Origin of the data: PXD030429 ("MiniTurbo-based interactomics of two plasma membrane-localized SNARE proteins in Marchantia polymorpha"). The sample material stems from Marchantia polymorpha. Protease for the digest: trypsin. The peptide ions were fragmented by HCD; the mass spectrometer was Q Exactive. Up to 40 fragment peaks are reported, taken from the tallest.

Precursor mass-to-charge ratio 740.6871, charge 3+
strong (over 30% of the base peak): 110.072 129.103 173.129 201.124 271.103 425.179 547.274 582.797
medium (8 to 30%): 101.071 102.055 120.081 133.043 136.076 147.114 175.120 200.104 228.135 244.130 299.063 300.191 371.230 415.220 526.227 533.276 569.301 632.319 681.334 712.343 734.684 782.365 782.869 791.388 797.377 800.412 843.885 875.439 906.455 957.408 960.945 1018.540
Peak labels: [(271.103, "y2 +HD"), (425.179, "y4 +PG"), (526.227, "y5 +T"), (797.377, "y8 +GTL"), (957.408, "y9 +C[+57.0215]"), (843.885, "y16^2"), (960.945, "y18^2 +AY"), (201.124, "b2 +SL"), (300.191, "b3 +V"), (371.230, "b4 +A"), (547.274, "b10^2"), (582.797, "b11^2 +A"), (632.319, "b12^2 +V"), (712.343, "b13^2 +C[+57.0215]"), (791.388, "b15^2 +GT"), (782.365, "b15-H2O^2"), (173.129, "a2"), (734.684, "precursor-H2O^3"), (102.055, "E immonium"), (110.072, "H immonium"), (133.043, "C(cam) immonium"), (136.076, "Y immonium"), (782.869, "b15-H2O^2+i")]
Call: SLVAYHEVGHAVC[+57.0215]GTLTPGHD
Certainty: confident
Modifications: carbamidomethylation on C13
Molecular formula: C96H146N28O31S
Theoretical neutral mass: 2219.0430 Da
Explained intensity: 70%
Backbone bonds with an ion: 12 of 20
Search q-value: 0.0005
Organism: Marchantia polymorpha
Neutral mass: 2219.039 Da
Order taken from the database: S1-L2, H6-H10, G14-T15, P18-G19, H20-D21